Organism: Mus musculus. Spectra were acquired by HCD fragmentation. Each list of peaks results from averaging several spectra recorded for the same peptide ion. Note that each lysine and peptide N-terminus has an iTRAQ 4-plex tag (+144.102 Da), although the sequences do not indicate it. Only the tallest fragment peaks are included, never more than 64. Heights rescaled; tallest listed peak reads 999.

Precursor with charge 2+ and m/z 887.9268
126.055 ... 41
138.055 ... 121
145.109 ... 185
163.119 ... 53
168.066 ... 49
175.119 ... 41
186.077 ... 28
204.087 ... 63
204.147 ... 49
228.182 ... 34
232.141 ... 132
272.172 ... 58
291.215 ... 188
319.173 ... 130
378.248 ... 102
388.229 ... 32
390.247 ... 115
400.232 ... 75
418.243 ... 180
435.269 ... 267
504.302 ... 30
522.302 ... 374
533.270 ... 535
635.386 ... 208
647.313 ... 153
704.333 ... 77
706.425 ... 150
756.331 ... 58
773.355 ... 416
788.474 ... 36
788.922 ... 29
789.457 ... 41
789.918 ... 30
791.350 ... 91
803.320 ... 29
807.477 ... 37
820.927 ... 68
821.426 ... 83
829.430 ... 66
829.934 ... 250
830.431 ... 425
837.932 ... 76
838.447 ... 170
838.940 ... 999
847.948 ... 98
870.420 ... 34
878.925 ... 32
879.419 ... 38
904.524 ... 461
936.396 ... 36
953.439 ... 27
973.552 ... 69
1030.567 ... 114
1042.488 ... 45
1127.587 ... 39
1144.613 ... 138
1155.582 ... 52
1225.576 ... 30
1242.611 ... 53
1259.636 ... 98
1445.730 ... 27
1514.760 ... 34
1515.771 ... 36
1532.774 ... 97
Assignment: SSVDNGS(+79.97)PTALSGSK, 99%
Mods: phosphorylation on S7; Chemical formula: C64[13C]6H120N19[15N]2O30P; Explained intensity: 69%; Protein match: Rho GTPase-activating protein 24 (Arhgap24, Q8C4V1); Location: 384-398; Protein's organism: Mus musculus
Marked peaks: {"tag ion": 145.109, "a1": 204.147, "b1": 232.141, "y1": 291.215, "b2": 319.173, "y2": 378.248, "a3": 390.247, "b3-H2O": 400.232, "b3": 418.243, "y3": 435.269, "y4": 522.302, "b4": 533.270, "y5": 635.386, "b5": 647.313, "b6": 704.333, "y6": 706.425, "b7-H3PO4": 773.355, "y7-H2O": 789.457, "y7": 807.477, "precursor-H3PO4++": 838.940, "precursor-H2O++": 878.925, "precursor-NH3++": 879.419, "y8": 904.524, "y9-H3PO4": 973.552, "y10-H3PO4": 1030.567, "b10-H3PO4": 1042.488, "y11-H3PO4": 1144.613, "b11-H3PO4": 1155.582, "y12-H3PO4": 1259.636, "y14-H3PO4": 1445.730}